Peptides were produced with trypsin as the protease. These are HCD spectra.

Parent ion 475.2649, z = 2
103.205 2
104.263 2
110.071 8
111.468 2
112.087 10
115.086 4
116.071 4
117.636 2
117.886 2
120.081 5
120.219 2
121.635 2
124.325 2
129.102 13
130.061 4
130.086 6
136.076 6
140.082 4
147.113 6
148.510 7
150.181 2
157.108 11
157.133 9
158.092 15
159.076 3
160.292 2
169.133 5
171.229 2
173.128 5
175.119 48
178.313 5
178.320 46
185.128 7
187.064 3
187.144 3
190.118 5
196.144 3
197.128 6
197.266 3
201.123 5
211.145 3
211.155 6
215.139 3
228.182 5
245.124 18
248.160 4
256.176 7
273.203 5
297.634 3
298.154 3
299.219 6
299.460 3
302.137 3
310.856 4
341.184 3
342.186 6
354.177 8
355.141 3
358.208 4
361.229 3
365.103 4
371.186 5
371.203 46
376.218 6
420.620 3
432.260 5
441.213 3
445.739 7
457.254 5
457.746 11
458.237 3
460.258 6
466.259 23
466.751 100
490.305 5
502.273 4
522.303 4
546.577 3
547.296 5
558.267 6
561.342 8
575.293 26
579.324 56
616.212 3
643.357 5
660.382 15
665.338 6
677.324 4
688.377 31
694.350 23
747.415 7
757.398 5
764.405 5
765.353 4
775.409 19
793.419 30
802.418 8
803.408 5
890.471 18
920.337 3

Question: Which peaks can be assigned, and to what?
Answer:
175.119: y1+ +R
522.303: y4+ +FLS
579.324: y5+ +G
694.350: y6+ +D
793.419: y7+ +V
256.176: b2+ +RV
371.203: b3+ +D
575.293: b5+ +GF
688.377: b6+ +L
775.409: b7+ +S
157.108: y1-H2O+
158.092: y1-NH3+
245.124: y2-NH3+
358.208: y3-NH3+
677.324: y6-NH3+
354.177: b3-NH3+
558.267: b5-NH3+
757.398: b7-H2O+
228.182: a2+
547.296: a5+
660.382: a6+
747.415: a7+
466.259: parent-H2O++
466.751: parent-NH3++
173.128: internal-LS-CO
201.123: internal-LS
112.087: imm(R-NH3)
120.081: imm(F)

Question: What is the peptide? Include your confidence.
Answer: RVDGFLSR
Posterior probability: 99%

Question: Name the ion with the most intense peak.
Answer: The m/z 466.751 peak is parent-NH3++, meaning the whole peptide after loss of ammonia.